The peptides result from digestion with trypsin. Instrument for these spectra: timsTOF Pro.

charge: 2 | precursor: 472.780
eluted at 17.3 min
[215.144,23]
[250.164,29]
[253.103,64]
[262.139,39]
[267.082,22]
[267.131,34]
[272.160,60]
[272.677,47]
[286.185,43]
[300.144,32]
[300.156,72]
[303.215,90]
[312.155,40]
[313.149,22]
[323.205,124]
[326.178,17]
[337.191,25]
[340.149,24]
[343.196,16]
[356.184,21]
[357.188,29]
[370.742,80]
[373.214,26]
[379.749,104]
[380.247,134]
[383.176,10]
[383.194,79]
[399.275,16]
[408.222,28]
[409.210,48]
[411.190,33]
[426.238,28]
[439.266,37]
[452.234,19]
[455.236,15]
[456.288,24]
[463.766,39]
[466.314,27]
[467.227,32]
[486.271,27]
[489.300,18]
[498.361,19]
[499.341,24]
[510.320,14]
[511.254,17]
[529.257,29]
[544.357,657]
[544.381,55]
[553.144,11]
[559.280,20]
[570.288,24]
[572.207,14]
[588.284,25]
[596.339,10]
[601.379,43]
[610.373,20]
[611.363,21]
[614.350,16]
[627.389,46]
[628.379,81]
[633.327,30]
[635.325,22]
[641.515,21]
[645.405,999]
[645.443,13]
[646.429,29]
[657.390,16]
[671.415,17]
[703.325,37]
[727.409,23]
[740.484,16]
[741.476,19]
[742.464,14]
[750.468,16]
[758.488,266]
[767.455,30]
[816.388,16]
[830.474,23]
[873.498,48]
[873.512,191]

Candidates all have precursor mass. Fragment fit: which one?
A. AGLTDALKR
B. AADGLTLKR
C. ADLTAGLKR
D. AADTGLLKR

ADLTAGLKR, listed as C. b and y ions matched: 4 for A, 3 for B, 10 for C and 3 for D.

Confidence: almost certain
Fragment ions: 303.215: y2; 544.357: y5; 272.677: y5^2; 645.405: y6; 323.205: y6^2; 758.488: y7; 379.749: y7^2; 873.512: y8; 300.156: b3; 529.257: b6; 286.185: y2-NH3; 399.275: y3-NH3; 456.288: y4-NH3; 627.389: y6-H2O; 628.379: y6-NH3; 740.484: y7-H2O; 741.476: y7-NH3; 370.742: y7-H2O^2; 383.194: b4-H2O; 511.254: b6-H2O; 272.160: a3; 463.766: precursor-H2O^2; 343.196: internal LTAG